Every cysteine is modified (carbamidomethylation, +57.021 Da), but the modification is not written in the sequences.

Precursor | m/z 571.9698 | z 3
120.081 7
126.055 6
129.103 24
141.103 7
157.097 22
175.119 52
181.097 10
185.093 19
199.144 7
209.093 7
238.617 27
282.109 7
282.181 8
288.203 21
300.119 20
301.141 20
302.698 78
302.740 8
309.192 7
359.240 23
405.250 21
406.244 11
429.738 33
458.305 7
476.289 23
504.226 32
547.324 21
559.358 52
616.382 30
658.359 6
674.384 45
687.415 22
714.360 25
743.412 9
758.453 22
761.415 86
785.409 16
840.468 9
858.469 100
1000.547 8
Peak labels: [(175.12, "y1"), (359.24, "y3"), (458.31, "y4"), (559.36, "y5"), (674.38, "y6"), (761.42, "y7"), (858.47, "y8"), (429.74, "y8++"), (1000.55, "y10"), (504.23, "b4"), (301.14, "b5++"), (714.36, "b6"), (743.41, "y7-H2O"), (309.19, "b3-H3PO4"), (406.24, "b4-H3PO4"), (616.38, "b6-H3PO4"), (687.42, "b7-H3PO4"), (758.45, "b8-H3PO4"), (157.10, "int(PS-CO)"), (185.09, "int(PS)"), (282.11, "int(PSD-H2O)"), (282.18, "int(PLA)"), (300.12, "int(PSD)"), (405.25, "int(PPPL)"), (476.29, "int(PPPLA)"), (547.32, "int(PPPLAA)")]
Peptide: KT(ph)PPPLAAPSDTVLAR (confidence 98%)
Theoretical neutral mass: 1712.8862 Da | Matched intensity: 76% | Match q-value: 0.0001 | Protein match: Anucleate primary sterigmata protein B (NCU17239, V5IMM0) | Protein positions: 504-519 | Measured neutral mass: 1712.888 Da | Order not fixed by the main ion series: K1-P4, L14-A15

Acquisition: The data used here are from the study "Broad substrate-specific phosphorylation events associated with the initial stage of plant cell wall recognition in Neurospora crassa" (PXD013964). Species of origin: Neurospora crassa. Proteolysis: trypsin. Recorded on Q Exactive.